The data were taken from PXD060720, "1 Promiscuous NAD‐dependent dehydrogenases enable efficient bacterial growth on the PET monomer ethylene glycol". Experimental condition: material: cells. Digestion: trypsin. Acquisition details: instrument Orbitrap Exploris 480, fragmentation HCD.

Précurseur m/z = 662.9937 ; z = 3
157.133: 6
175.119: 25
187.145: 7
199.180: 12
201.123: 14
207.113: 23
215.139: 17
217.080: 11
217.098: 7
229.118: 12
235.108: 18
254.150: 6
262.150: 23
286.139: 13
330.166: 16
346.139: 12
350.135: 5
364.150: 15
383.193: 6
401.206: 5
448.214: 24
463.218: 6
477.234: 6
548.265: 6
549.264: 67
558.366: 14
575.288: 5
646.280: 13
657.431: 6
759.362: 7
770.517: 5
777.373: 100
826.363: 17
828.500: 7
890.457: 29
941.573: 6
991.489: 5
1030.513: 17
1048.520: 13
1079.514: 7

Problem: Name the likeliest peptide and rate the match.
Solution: FSELAYDLGTLIDTGESR (99%)

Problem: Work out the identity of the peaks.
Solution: y_7 777.373; y_5 549.264; y_8 890.457; y_1 175.119; y_4 448.214; a_2 207.113; y_2 262.150; b_2 235.108; y_10-H2O 1030.513; internal-TL 215.139; b_7 826.363; internal-SEL 330.166; b_3 364.150; internal-DL-CO 201.123; y_6-H2O 646.280; y_10 1048.520; internal-DLG 286.139; internal-DL 229.118; b_3-H2O 346.139; internal-SE 217.080; y_7-H2O 759.362; b_2-H2O 217.098; internal-TL-CO 187.145; b_4 477.234; internal-LAYD 463.218; b_5 548.265; internal-AYD 350.135